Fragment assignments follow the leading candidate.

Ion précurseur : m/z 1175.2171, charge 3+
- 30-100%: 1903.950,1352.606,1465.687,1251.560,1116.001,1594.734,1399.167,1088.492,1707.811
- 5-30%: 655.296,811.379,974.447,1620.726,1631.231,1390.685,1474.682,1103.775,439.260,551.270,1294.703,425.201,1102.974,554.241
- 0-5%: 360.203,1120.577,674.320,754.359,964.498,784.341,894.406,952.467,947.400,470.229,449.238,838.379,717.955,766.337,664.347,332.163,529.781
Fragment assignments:
332.163: internal-IAM[+15.9949]
425.201: y3
449.238: b4
554.241: y4
655.296: y5
754.359: y6
766.337: b7-H2O
784.341: b7
811.379: y7
947.400: b8
952.467: y16++
974.447: y8
1088.492: y9
1251.560: y10
1352.606: y11
1399.167: y24++
1465.687: y12
1594.734: y13
1620.726: b14
1707.811: y14
1903.950: y16
Best hit: YTIAM[+15.9949]MGYGPEDKFPVLELTYNYGVTEYDK
Assignment confidence: 0.55
Not ruled out: YTIAMM[+15.9949]GYGPEDKFPVLELTYNYGVTEYDK (prob. 0.40)
The doubt is over which residue is modified.

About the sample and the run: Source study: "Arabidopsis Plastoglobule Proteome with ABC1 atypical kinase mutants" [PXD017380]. This one is from Arabidopsis thaliana. Conditions of this sample: strain: Col-0; time: 2.5 weeks growth; medium: soil, 16 hour photoperiod. Proteolysis: trypsin. Instrument: Q Exactive.